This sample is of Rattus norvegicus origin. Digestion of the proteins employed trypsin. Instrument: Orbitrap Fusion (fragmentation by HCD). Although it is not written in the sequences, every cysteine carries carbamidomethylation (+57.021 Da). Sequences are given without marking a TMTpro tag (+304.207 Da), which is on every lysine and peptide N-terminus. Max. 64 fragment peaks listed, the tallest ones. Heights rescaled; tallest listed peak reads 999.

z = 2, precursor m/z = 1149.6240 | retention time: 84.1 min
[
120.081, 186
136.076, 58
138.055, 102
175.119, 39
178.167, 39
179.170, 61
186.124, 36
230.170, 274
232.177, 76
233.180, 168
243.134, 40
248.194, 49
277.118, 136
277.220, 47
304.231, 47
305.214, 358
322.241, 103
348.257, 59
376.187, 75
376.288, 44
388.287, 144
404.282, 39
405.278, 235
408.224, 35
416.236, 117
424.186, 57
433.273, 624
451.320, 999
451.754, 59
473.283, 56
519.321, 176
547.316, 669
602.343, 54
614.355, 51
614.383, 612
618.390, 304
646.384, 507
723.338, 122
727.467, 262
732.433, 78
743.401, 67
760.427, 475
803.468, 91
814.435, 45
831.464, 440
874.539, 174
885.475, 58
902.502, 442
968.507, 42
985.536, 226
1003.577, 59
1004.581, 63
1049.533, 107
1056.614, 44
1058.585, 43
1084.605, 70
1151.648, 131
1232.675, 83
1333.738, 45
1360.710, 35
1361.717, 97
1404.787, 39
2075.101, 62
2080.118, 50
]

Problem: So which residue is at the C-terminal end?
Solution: Lysine (K).

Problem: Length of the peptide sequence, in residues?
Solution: A total of 14 residues.

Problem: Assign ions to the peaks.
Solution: {"451.320": "y1", "614.383": "y2", "727.467": "y3", "874.539": "y4", "1003.577": "y5", "433.273": "b1", "547.316": "b2", "646.384": "b3", "760.427": "b4", "831.464": "b5", "902.502": "b6", "1049.533": "b7", "743.401": "b4-NH3", "814.435": "b5-NH3", "885.475": "b6-NH3", "985.536": "b7-CH4SO", "1084.605": "b8-CH4SO", "1360.710": "b10-CH4SO", "405.278": "a1", "519.321": "a2", "618.390": "a3", "732.433": "a4", "803.468": "a5", "277.118": "internal FE", "376.187": "internal VFE", "424.186": "internal FEF", "120.081": "immonium F", "136.076": "immonium Y", "305.214": "tag ion", "1004.581": "y5 13C"}

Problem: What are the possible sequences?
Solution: QNVNAAM(ox)VFEFLYK
Probability: 0.99

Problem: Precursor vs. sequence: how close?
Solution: Calculated m/z: 1149.6260; error: -1.8 ppm.

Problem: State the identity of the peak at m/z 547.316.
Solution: You are looking at b2 at m/z 547.316, which corresponds to the first 2 residues (QN), charge 1+.

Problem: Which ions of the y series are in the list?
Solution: y1, y2, y3, y4 and y5.

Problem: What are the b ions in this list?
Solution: b1, b2, b3, b4, b5, b6 and b7.